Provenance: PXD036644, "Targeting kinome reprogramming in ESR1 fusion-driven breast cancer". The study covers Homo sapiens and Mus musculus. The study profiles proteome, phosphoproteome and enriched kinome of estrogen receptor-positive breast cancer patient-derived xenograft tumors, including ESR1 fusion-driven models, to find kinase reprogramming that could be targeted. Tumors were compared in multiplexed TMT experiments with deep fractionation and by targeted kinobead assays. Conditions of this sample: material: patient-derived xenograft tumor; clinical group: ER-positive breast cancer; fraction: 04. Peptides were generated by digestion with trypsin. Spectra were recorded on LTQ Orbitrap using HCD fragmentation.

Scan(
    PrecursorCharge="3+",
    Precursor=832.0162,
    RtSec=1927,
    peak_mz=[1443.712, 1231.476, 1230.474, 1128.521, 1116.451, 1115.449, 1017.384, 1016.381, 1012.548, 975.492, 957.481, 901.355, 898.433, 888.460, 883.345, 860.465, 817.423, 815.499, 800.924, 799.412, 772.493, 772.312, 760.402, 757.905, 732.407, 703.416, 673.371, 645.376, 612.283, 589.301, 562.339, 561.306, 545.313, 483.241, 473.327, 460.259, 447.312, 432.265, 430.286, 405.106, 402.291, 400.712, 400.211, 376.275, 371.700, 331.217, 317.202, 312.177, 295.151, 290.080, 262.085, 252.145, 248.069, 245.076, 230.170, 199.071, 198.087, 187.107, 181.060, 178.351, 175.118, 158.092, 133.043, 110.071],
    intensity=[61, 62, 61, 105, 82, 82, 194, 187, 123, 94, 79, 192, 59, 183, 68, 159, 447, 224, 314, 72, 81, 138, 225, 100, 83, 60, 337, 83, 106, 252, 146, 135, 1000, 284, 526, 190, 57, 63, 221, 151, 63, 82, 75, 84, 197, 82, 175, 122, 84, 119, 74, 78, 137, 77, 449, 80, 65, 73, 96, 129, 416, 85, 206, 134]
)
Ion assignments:
175.12 → y1
312.18 → y2
483.24 → y4
612.28 → y5
772.31 → y6
901.36 → y7
1016.38 → y8
1115.45 → y9
1230.47 → y10
317.20 → b1
430.29 → b2
545.31 → b3
673.37 → b4
760.40 → b5
817.42 → b6
888.46 → b7
975.49 → b8
158.09 → y1-NH3
295.15 → y2-NH3
883.35 → y7-H2O
799.41 → b6-H2O
957.48 → b8-H2O
402.29 → a2
645.38 → a4
732.41 → a5
860.47 → a7
245.08 → int(ED)
248.07 → int(SC[+57.0215])
262.09 → int(C[+57.0215]E-CO)
290.08 → int(C[+57.0215]E)
405.11 → int(C[+57.0215]ED)
110.07 → imm H
133.04 → imm C(cam)
230.17 → cleaved tag
1017.38 → y8 13C
1116.45 → y9 13C
1231.48 → y10 13C
Proposed peptides:
1) [+229.1629]-SLDQSGASC[+57.0215]EDVDEC[+57.0215]EGNHR (99%)
Theoretical neutral mass: 2493.0335 Da
Error: -2.7 ppm
Matched intensity: 66%
Source protein: Fibrillin-1 (Fbn1, Q61554)
Precursor neutral mass: 2493.027 Da
Order taken from the database: C9-E10, G17-N18